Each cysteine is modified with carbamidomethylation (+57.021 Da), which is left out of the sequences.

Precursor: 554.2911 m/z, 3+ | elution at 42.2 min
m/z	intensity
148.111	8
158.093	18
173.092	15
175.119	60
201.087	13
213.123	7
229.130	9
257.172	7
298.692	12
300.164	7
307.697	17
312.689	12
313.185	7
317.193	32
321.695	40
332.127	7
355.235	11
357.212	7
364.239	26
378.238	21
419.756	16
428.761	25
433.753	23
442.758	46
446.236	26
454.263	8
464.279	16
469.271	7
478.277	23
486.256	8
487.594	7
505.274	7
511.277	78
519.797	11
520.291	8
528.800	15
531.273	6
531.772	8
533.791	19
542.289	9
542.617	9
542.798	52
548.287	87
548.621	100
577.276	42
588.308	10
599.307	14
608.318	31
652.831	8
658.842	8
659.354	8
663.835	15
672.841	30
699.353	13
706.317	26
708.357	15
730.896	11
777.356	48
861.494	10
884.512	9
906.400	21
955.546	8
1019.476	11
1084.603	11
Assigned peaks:
- 175.12: y1
- 317.19: y3
- 446.24: y4
- 577.28: y5
- 706.32: y6
- 777.36: y7
- 906.40: y8
- 1019.48: y9
- 588.31: y10++
- 652.83: y11++
- 730.90: y12++
- 487.59: y12+++
- 511.28: y13+++
- 201.09: b2
- 357.21: b3
- 486.26: b4
- 321.70: b5++
- 378.24: b6++
- 884.51: b7
- 442.76: b7++
- 955.55: b8
- 478.28: b8++
- 542.80: b9++
- 608.32: b10++
- 672.84: b11++
- 708.36: b12++
- 158.09: y1-NH3
- 229.13: y2-NH3
- 300.16: y3-NH3
- 312.69: b5-H2O++
- 313.19: b5-NH3++
- 433.75: b7-H2O++
- 469.27: b8-H2O++
- 533.79: b9-H2O++
- 599.31: b10-H2O++
- 663.84: b11-H2O++
- 699.35: b12-H2O++
- 173.09: a2
- 548.29: precursor-H2O+++
- 548.62: precursor-NH3+++
- 332.13: internal-AEM
Possible identities:
- EAK[Dimethyl]EK[Dimethyl]LEAEMEAAR, 90%
Modified residues: dimethylation on K3 and dimethylation on K5; Chemical formula: C70H121N19O25S; Monoisotopic mass: 1659.8502 Da; Explained intensity: 80%; Backbone bonds with an ion: 13 of 13; From protein: Paraspeckle component 1 (Pspc1, Q8R326); Residues: 298-311; Precursor neutral mass: 1659.851 Da

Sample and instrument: Species of origin: Mus musculus. The sample: strain: C57BL/6; material: primary cortical neurons (embryonic, 7 days in vitro); medium: neurobasal medium with B27; extract: N-terminal peptide enrichment (TAILS); fraction: fraction 2. Protein cleavage by trypsin. The mass spectrometer used was LTQ Orbitrap, with HCD as the fragmentation method.